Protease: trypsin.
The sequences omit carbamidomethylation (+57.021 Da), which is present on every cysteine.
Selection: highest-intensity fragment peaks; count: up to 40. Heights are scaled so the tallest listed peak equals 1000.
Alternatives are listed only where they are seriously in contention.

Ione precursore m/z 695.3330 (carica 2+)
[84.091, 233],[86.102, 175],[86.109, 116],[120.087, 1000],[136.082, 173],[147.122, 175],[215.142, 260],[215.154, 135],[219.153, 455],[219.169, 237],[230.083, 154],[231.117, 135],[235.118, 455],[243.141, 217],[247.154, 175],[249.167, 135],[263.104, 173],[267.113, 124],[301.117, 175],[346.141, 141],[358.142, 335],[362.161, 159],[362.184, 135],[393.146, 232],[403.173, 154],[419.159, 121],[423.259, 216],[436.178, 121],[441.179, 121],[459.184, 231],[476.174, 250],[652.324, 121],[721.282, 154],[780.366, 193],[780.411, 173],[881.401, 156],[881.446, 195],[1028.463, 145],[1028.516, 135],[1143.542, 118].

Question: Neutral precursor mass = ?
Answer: It comes to 1388.651 Da, via (m/z − 1.00728) × 2.

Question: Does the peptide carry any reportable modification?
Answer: No reportable modification.

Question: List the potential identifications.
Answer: {"VFDFTGANDYIK": "confident"}

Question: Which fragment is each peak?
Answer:
y3 +YIK 423.259
y5 +ND 652.324
y6^2 +A 362.184
y7 +G 780.411
y8 +T 881.446
y9 +F 1028.516
y10 +D 1143.542
b2 +VF 247.154
b3 +D 362.161
a2 219.153
AND internal 301.117
GAND internal 358.142
NDY internal 393.146

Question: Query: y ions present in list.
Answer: y3, y5, y6, y7, y8, y9 and y10.

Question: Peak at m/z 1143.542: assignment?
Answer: The signal at m/z 1143.542 corresponds to y10, namely the last 10 residues (DFTGANDYIK), charge 1+.